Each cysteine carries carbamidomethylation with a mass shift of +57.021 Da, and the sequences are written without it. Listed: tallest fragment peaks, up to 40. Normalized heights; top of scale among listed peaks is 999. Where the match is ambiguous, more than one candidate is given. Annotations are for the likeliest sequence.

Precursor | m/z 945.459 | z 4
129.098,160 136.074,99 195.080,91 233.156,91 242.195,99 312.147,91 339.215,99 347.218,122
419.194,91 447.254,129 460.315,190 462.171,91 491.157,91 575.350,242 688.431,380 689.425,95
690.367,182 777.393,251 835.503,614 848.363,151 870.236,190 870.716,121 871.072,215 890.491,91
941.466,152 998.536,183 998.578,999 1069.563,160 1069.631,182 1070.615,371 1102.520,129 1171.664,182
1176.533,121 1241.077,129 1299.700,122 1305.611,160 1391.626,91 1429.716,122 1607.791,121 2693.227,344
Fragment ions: 460.315 y4+; 575.350 y5+ +D; 688.431 y6+ +L; 835.503 y7+ +F; 998.578 y8+ +Y; 1299.700 y11+ +ETA; 1607.791 b14+; 2693.227 b24-NH3+; 419.194 internal DGFV; 136.074 immonium Y
Peptide: KINTDCDKTDGFVITHGTDTMEETAYFLDLTVK
Estimated probability: 60%
Close rivals: something unlisted, 40%
Observed mass: 3777.807 Da

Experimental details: The sample comes from Escherichia coli. Conditions of this sample: extract: phosphopeptide enrichment. Proteolysis: trypsin. Data were collected on TripleTOF 5600.